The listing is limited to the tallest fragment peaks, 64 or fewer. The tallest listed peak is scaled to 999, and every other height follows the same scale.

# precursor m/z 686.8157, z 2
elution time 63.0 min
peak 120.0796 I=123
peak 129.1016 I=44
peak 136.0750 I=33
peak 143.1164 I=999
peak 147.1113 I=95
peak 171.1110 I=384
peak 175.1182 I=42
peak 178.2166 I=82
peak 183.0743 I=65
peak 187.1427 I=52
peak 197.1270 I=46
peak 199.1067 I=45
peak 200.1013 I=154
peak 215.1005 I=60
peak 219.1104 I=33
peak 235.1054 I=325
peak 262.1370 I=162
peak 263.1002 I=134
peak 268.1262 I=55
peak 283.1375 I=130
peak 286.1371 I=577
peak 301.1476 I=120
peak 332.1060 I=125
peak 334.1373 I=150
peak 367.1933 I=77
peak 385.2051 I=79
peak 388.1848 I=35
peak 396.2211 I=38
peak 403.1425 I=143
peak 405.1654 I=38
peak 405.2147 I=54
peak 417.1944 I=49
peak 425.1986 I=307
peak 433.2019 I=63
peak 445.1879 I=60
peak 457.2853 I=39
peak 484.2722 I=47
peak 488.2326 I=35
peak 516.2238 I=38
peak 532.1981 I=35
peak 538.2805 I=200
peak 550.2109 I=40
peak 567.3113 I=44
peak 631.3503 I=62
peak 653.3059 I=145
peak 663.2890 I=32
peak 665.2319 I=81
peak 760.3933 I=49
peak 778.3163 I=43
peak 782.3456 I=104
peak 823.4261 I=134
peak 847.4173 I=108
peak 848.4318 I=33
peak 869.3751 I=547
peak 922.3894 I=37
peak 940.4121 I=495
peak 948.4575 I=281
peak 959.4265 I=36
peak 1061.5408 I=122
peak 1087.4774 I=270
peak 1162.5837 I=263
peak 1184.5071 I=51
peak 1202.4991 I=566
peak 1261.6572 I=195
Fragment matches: [(147.11, "y1 +K"), (262.14, "y2 +D"), (425.20, "y3 +Y"), (538.28, "y4 +I"), (653.31, "y5 +D"), (782.35, "y6 +E"), (869.38, "y7 +S"), (940.41, "y8 +A"), (1087.48, "y9 +F"), (1202.50, "y10 +D"), (171.11, "b2 +AV"), (286.14, "b3 +D"), (433.20, "b4 +F"), (129.10, "y1-H2O"), (1184.51, "y10-H2O"), (268.13, "b3-H2O"), (143.12, "a2"), (215.10, "int(VD)"), (219.11, "int(FA)"), (235.11, "int(DF-CO)"), (263.10, "int(DF)"), (332.11, "int(SED)"), (334.14, "int(DFA)"), (403.14, "int(ASED)"), (445.19, "int(SEDI)"), (120.08, "imm. F"), (136.08, "imm. Y")]
Possible sequences:
* AVDFASEDIYDK (0.99)
Chemical formula: C61H89N13O23; Calculated monoisotopic mass: 1371.6194 Da; Precursor mass error: -1.9 ppm; Backbone bonds with an ion: 10 of 11; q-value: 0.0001; Species: Homo sapiens; Cleavage: one end was not made by the enzyme

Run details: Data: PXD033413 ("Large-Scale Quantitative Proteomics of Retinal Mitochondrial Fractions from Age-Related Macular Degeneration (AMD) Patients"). The sample material stems from Homo sapiens. Cleavage enzyme: trypsin. For these measurements the instrument was Orbitrap Fusion Lumos.